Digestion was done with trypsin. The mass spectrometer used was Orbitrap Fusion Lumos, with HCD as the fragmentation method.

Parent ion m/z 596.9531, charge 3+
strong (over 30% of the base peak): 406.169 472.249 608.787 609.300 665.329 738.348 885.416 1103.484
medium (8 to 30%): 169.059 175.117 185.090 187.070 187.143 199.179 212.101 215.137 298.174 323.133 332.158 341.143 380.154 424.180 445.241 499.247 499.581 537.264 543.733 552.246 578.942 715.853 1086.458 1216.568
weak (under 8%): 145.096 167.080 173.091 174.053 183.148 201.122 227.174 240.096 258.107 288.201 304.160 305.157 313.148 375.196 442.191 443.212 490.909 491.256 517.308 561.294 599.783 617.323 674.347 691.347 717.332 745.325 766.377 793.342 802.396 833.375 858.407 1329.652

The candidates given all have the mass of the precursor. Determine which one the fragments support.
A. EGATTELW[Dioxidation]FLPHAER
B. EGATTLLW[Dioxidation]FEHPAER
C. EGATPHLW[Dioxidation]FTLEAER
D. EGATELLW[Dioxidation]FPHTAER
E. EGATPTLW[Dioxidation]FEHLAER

The peptide is EGATTLLW[Dioxidation]FEHPAER (B). b and y ions matched to peaks: 11 for A, 19 for B, 8 for C, 7 for D and 7 for E.

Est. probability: 90%
Peak labels: 175.117 (y1), 304.160 (y2), 375.196 (y3), 472.249 (y4), 609.300 (y5), 305.157 (y5++), 738.348 (y6), 885.416 (y7), 443.212 (y7++), 1103.484 (y8), 552.246 (y8++), 1216.568 (y9), 608.787 (y9++), 1329.652 (y10), 665.329 (y10++), 715.853 (y11++), 766.377 (y12++), 187.070 (b2), 258.107 (b3), 1086.458 (y8-NH3), 543.733 (y8-NH3++), 599.783 (y9-H2O++), 169.059 (b2-H2O), 240.096 (b3-H2O), 341.143 (b4-H2O), 442.191 (b5-H2O), 145.096 (int AT-CO), 173.091 (int AT), 187.143 (int TL-CO), 199.179 (int LL-CO), 215.137 (int TL), 227.174 (int LL), 332.158 (int LW[Dioxidation]), 445.241 (int LLW[Dioxidation])